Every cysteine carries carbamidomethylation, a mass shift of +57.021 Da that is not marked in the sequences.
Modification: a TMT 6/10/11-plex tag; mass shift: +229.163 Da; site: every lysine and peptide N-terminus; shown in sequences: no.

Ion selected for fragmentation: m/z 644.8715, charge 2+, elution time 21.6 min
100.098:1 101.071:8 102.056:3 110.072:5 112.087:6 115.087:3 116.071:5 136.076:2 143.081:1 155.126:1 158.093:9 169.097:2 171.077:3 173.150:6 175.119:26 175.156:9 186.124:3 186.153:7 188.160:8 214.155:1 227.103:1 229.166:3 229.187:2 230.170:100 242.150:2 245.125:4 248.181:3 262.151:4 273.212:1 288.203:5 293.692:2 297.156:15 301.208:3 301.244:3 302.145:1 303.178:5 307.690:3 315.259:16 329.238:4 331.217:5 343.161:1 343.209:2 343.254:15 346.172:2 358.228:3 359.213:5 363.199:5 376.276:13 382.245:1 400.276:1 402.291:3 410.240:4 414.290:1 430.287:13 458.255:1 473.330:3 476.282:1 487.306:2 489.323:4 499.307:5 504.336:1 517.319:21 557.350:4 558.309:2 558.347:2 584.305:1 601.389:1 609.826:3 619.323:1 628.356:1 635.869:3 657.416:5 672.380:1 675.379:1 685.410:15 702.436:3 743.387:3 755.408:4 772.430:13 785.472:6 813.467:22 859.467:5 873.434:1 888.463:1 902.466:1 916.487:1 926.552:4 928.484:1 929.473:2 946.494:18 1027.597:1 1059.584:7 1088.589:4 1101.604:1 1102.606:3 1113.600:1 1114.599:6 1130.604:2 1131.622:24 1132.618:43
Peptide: LSSPAQLTSR (prob. 99%)
Modifications: only the fixed ones; Theoretical neutral mass: 1287.7350 Da; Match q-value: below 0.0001; Source protein: chymotrypsin (ctrl, Q66HW9); Observed mass: 1287.728 Da; Stretches of unproven order: none
What each peak is:
m/z 101.071: immonium Q
m/z 112.087: immonium R-NH3
m/z 158.093: y1-NH3
m/z 175.119: y1
m/z 230.170: whole tag
m/z 245.125: y2-NH3
m/z 262.151: y2
m/z 297.156: internal PAQ
m/z 315.259: a1
m/z 343.161: internal SSPA
m/z 343.254: b1
m/z 346.172: y3-NH3
m/z 363.199: y3
m/z 402.291: a2
m/z 410.240: internal PAQL
m/z 430.287: b2
m/z 476.282: y4
m/z 489.323: a3
m/z 499.307: b3-H2O
m/z 517.319: b3
m/z 635.869: parent-H2O(2+)
m/z 657.416: a5
m/z 675.379: y6
m/z 685.410: b5
m/z 755.408: y7-NH3
m/z 772.430: y7
m/z 785.472: a6
m/z 813.467: b6
m/z 859.467: y8
m/z 926.552: b7
m/z 928.484: y9-H2O
m/z 929.473: y9-NH3
m/z 946.494: y9
m/z 1027.597: b8

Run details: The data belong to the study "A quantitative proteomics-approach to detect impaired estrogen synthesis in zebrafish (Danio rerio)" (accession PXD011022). Derived from Danio rerio. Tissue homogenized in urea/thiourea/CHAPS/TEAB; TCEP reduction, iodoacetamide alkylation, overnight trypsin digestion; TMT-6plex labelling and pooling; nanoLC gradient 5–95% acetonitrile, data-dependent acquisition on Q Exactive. Experimental condition: material: testis; time: 21 days exposure. Cleaved with trypsin. The peptides were measured on Q Exactive.